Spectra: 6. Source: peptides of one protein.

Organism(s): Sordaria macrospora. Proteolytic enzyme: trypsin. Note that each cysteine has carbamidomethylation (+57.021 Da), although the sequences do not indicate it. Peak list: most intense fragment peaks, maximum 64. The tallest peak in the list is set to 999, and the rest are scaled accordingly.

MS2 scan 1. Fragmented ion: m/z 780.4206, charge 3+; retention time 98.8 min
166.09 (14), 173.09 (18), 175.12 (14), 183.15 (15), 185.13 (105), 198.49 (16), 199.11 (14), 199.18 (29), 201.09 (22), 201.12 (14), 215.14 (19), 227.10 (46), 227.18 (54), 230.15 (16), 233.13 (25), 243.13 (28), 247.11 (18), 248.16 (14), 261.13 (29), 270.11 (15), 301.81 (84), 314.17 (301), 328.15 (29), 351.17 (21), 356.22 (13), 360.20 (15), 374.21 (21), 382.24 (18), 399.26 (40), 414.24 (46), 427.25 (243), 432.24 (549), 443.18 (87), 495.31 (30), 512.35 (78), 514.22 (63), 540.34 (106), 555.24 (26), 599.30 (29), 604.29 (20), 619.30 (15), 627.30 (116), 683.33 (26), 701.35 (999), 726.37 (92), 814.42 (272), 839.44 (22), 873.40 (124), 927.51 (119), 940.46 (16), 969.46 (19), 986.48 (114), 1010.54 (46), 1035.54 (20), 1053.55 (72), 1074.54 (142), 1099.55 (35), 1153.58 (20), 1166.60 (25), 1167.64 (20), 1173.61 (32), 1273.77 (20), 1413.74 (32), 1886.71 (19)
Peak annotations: 248.16 [y2 +TK], 432.24 [y4 +PS], 604.29 [y6 +GD], 701.35 [y7 +P], 351.17 [y7++], 814.42 [y8 +L], 927.51 [y9 +I], 1074.54 [y10 +M(+15.99)], 1173.61 [y11 +V], 185.13 [b2 +LA], 314.17 [b3 +E], 427.25 [b4 +L], 540.34 [b5 +L], 1053.55 [b10], 230.15 [y2-H2O], 414.24 [y4-H2O], 683.33 [y7-H2O], 1035.54 [b10-H2O], 399.26 [a4], 512.35 [a5], 173.09 [int(AE-CO)], 199.11 [int(PE-CO)], 199.18 [int(LL-CO)], 201.09 [int(AE)], 215.14 [int(EL-CO)], 227.10 [int(PE)], 227.18 [int(LL)], 233.13 [int(M(+15.99)I-CO)], 243.13 [int(EL)], 247.11 [int(VM(+15.99))], 261.13 [int(M(+15.99)I)], 270.11 [int(PGD)], 328.15 [int(PET)], 356.22 [int(ELL)], 360.20 [int(LVM(+15.99))], 374.21 [int(M(+15.99)IL)], 443.18 [int(PETD)], 514.22 [int(PETDA)], 555.24 [int(PGDPST)], 627.30 [int(PETDAL)]
Peptide candidates:
1) LAELLPETDALVM(+15.99)ILPGDPSTK (prob. 99%)

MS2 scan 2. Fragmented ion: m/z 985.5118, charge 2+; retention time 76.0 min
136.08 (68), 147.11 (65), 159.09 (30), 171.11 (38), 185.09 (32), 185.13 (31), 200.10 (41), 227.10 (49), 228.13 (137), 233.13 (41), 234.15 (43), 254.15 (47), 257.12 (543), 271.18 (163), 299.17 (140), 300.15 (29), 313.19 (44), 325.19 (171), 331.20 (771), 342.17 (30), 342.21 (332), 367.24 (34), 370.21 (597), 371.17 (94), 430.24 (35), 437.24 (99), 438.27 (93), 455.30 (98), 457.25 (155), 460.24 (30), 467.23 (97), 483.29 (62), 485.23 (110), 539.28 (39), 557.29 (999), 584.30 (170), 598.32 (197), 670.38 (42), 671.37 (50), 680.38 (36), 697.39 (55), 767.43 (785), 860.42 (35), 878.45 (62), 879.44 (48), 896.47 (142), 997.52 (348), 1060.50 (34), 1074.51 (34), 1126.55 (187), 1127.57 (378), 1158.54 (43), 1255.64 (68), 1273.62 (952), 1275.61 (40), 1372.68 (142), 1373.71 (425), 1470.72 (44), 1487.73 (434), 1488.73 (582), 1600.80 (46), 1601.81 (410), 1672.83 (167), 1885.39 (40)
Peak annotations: 147.11 [y1 +K], 234.15 [y2 +S], 331.20 [y3 +P], 460.24 [y4 +E], 557.29 [y5 +P], 670.38 [y6 +L], 767.43 [y7 +P], 896.47 [y8 +E], 997.52 [y9 +T], 1126.55 [y10 +E], 1273.62 [y11 +F], 1372.68 [y12 +V], 1487.73 [y13 +D], 1600.80 [y14 +L], 171.11 [b2 +IG], 228.13 [b3 +G], 299.17 [b4 +A], 370.21 [b5 +A], 483.29 [b6 +L], 598.32 [b7 +D], 697.39 [b8 +V], 313.19 [y3-H2O], 539.28 [y5-H2O], 878.45 [y8-H2O], 879.44 [y8-NH3], 1255.64 [y11-H2O], 1470.72 [y13-NH3], 271.18 [a4], 342.21 [a5], 455.30 [a6], 185.09 [int(PS)], 185.13 [int(AL)], 200.10 [int(GAA)], 227.10 [int(EP)], 257.12 [int(GGAA)], 300.15 [int(ALD)], 437.24 [int(EPLP)], 1488.73 [y13 M+1]
Peptide candidates:
1) IGGAALDVFETEPLPEPSK (prob. 99%)

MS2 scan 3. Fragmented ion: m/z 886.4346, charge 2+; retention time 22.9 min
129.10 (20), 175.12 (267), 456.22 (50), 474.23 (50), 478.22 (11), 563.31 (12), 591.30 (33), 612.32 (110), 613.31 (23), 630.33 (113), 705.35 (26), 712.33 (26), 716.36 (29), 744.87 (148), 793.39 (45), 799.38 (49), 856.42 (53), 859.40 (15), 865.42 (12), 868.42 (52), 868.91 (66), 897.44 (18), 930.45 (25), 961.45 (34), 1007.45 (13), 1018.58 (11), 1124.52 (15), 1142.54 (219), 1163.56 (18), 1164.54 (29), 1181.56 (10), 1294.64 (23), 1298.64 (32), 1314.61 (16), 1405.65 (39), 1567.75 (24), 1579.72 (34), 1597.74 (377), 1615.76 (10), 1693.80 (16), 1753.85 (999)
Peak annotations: 175.12 [y1 +R], 474.23 [y4 +PSD], 630.33 [y5 +R], 1181.56 [y11], 1294.64 [y12 +L], 716.36 [y13++ +H], 744.87 [y14++ +G], 793.39 [y15++ +P], 478.22 [b4], 591.30 [b5 +L], 705.35 [b7 +GG], 930.45 [b9 +PQ], 1142.54 [b11 +PD], 1298.64 [b12 +R], 1597.74 [b15 +PSD], 799.38 [b15++], 456.22 [y4-H2O], 612.32 [y5-H2O], 613.31 [y5-NH3], 1163.56 [y11-H2O], 1164.54 [y11-NH3], 1567.75 [y15-H2O], 1124.52 [b11-H2O], 1579.72 [b15-H2O], 563.31 [a5]
Peptide candidates:
1) WPGHLGGPQPDRPSDR (prob. 99%)

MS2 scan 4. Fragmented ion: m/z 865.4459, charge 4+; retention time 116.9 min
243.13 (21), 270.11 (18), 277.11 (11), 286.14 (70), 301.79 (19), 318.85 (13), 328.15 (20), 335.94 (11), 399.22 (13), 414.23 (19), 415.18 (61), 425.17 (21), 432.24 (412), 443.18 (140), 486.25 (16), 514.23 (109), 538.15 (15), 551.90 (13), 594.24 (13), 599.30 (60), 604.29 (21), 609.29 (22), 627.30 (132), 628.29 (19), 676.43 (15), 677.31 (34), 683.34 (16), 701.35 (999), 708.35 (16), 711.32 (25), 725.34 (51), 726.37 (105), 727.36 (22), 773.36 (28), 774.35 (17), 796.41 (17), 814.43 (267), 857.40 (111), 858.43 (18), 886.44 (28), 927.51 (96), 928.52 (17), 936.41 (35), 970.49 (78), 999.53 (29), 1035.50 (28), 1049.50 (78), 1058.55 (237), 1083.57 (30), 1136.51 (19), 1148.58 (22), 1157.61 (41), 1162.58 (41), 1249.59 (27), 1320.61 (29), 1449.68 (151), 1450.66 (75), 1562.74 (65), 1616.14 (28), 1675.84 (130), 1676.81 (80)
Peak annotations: 432.24 [y4], 604.29 [y6 +GD], 701.35 [y7 +P], 814.43 [y8 +L], 927.51 [y9 +I], 1058.55 [y10 +M], 1157.61 [y11 +V], 286.14 [b3 +DGI], 415.18 [b4 +E], 677.31 [b6 +VY], 1136.51 [b10], 1249.59 [b11 +L], 1320.61 [b12 +A], 1449.68 [b13 +E], 725.34 [b13++], 1562.74 [b14 +L], 1675.84 [b15 +L], 414.23 [y4-H2O], 683.34 [y7-H2O], 796.41 [y8-H2O], 773.36 [b14-NH3++], 243.13 [int(IE)], 270.11 [int(PGD)], 328.15 [int(PET)], 399.22 [int(GIEV)], 443.18 [int(PETD)], 486.25 [int(EDKL)], 627.30 [int(PETDAL)]
Peptide candidates:
1) DGIEVYSEDKLAELLPETDALVMILPGDPSTK (prob. 99%)

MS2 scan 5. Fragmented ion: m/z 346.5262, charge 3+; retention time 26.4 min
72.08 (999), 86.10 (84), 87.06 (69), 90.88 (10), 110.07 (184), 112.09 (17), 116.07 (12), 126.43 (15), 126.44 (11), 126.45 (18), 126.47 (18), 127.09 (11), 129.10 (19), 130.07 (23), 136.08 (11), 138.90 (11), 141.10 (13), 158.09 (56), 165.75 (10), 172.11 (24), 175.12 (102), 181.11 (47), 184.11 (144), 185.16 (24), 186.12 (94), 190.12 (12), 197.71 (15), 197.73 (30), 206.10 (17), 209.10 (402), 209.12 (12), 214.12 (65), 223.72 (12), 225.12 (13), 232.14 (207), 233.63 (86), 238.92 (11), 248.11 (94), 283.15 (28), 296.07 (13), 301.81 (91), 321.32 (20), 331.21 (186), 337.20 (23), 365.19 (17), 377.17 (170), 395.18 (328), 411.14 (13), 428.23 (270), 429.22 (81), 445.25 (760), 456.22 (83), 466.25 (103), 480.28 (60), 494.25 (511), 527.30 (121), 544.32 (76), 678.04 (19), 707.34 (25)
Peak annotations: 175.12 [y1 +R], 232.14 [y2 +G], 331.21 [y3 +V], 445.25 [y4 +N], 544.32 [y5 +V], 209.10 [b2 +HA], 395.18 [b3 +W], 494.25 [b4 +V], 158.09 [y1-NH3], 428.23 [y4-NH3], 527.30 [y5-NH3], 377.17 [b3-H2O], 181.11 [a2], 466.25 [a4], 186.12 [int(VN-CO)], 214.12 [int(VN)], 72.08 [imm V], 87.06 [imm N], 110.07 [imm H], 112.09 [imm R-NH3]
Peptide candidates:
1) HAWVVNVGR (prob. 99%)

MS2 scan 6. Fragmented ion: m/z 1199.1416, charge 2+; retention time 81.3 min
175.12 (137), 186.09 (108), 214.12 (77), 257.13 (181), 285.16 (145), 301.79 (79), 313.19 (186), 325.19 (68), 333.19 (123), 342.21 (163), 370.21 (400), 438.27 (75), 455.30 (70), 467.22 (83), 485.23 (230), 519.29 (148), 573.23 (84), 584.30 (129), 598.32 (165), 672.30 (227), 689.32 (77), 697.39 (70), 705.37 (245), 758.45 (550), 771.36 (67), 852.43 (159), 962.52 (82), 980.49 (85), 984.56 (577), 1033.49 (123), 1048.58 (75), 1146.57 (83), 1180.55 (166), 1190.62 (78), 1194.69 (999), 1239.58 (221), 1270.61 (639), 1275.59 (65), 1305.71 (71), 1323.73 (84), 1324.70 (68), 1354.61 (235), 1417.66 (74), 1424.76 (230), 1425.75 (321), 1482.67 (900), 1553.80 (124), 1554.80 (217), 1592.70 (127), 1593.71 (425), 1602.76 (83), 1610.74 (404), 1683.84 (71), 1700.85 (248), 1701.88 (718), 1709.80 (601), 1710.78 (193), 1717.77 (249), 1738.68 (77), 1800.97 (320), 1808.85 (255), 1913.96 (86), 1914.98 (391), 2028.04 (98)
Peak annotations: 333.19 [y2 +WK], 758.45 [y6], 984.56 [y8 +PE], 1194.69 [y10 +PL], 1323.73 [y11 +E], 1424.76 [y12 +T], 1553.80 [y13 +E], 1914.98 [y16 +DVF], 2028.04 [y17 +L], 370.21 [b5], 598.32 [b7 +LD], 697.39 [b8 +V], 1305.71 [y11-H2O], 1683.84 [y14-NH3], 342.21 [a5], 1190.62 [precursor-NH3++], 313.19 [int(PSK)], 1425.75 [y12 M+1], 1554.80 [y13 M+1]
Peptide candidates:
1) IGGAALDVFETEPLPEPSKLWK (prob. 99%)
Likely also present: ANAGEFVVQGADCVQFWTGSVR (2+, m/z 1199.57): 175.12 [y1], 186.09 [b2], 257.13 [b3], 519.29 [y5], 689.32 [b7], 705.37 [y6], 852.43 [y7], 980.49 [y8], 1354.61 [y11], 1482.67 [y13], 1610.74 [y14], 1709.80 [y15]

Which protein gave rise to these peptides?
D-isomer specific 2-hydroxyacid dehydrogenase NAD-binding domain-containing protein (SMACR_09303, A0A8S8ZUD4).

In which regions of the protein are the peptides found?
WPGHLGGPQPDRPSDR (153-168), DGIEVYSEDKLAELLPETDALVMILPGDPSTK (211-242), LAELLPETDALVMILPGDPSTK (221-242), HAWVVNVGR (256-264), IGGAALDVFETEPLPEPSK (282-300), IGGAALDVFETEPLPEPSKLWK (282-303).

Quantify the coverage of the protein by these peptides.
Coverage = 79/342 residues = 23%.